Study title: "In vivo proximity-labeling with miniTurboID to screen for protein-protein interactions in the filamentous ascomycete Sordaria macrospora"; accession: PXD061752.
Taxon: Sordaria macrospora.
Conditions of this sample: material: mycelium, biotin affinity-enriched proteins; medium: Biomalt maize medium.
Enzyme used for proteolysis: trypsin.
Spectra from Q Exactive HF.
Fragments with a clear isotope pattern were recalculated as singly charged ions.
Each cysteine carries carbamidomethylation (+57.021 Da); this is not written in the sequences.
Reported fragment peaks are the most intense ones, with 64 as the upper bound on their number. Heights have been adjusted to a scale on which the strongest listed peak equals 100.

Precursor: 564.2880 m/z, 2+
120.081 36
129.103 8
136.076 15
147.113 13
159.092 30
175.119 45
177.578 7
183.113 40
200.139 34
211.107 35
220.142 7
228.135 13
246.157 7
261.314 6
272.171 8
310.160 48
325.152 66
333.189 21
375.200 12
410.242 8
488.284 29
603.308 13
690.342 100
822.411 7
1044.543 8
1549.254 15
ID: (-17.03)-QVNISDLAER (confidence 99%)
PTMs: cyclisation to pyroglutamate on the N-terminus
Calculated mass: 1126.5619 Da
Error: -0.4 ppm
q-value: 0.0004
Measured neutral mass: 1126.561 Da
Order not shown by the fragments: Q1-V2, A8-E9
Peak annotations:
175.119: y1
375.200: y3
488.284: y4
603.308: y5
690.342: y6
211.107: b2
325.152: b3
183.113: a2
200.139: int. NI-CO
228.135: int. NI